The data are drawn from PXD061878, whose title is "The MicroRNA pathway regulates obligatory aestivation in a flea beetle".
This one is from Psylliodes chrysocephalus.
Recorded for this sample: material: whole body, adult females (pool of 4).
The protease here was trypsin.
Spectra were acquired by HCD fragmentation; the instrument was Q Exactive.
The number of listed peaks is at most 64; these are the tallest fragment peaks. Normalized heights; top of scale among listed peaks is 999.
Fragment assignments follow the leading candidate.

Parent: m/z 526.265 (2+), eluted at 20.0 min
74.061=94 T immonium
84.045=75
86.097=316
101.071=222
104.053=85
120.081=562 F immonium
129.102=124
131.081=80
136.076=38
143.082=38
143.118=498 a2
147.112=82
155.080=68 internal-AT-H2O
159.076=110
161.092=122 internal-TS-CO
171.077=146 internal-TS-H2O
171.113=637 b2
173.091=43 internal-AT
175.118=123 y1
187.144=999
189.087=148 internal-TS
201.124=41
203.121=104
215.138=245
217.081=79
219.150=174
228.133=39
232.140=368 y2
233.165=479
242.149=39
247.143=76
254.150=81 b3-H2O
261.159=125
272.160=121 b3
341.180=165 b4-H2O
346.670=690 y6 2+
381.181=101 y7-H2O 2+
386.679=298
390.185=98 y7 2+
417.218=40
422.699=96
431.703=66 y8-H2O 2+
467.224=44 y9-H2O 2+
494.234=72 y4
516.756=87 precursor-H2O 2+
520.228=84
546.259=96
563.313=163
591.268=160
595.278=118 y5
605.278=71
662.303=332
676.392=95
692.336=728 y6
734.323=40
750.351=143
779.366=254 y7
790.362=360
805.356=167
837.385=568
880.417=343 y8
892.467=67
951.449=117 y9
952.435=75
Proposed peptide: VATSPTFDGR with an M+1 precursor
How sure: fairly high, 90%
Alternative assignments: TLSGFEQNR (very low, 5%)
More than one sequence is compatible with the scan.
Mods: none
Elemental formula: C45H71N13O16
Monoisotopic mass: 1049.5142 Da
Share of listed intensity explained: 48%
Cleavages seen: 8 of 9
Measured neutral mass: 1050.515 Da (M+1 peak)
Probably co-isolated: FLQAANAC(cam)R, charge 2, m/z 525.76; its peaks: 261.159 b2; 520.228 y4; 591.268 y5; 662.303 y6; 790.362 y7